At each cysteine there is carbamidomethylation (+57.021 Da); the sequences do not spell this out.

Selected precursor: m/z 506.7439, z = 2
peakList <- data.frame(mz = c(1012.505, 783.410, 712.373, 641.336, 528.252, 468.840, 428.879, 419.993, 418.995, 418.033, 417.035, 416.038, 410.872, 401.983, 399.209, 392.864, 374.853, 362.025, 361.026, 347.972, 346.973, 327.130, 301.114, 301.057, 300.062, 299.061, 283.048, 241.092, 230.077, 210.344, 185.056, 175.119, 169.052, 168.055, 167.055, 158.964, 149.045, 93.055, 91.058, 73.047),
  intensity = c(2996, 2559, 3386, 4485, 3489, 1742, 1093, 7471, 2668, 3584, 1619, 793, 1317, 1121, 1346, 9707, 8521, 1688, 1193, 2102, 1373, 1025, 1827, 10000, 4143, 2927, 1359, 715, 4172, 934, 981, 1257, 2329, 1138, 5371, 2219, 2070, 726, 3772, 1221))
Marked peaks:
y1 175.119
b2 230.077
b3 301.114
y3 399.209
y4 528.252
y5 641.336
y6 712.373
y7 783.410
Proposed sequence: NN[Deamidated]AAIESHR [70%] / N[Deamidated]NAAIESHR [25%]
Localization is not certain.
Taxon: Nitrososphaera viennensis

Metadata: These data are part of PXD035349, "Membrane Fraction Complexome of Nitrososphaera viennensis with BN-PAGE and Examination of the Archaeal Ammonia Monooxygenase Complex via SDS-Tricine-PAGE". Material from Nitrososphaera viennensis EN76 was analysed. Experimental condition: strain: EN76; material: membrane fraction; medium: freshwater medium with ammonium chloride and pyruvate; setting: continuous bioreactor culture; extract: n-dodecyl-beta-D-maltoside solubilised membrane proteins, gel bands. Proteins were cut into peptides with trypsin. The measurements were made on Q Exactive HF. Note that fragments of known charge are reported as if singly charged.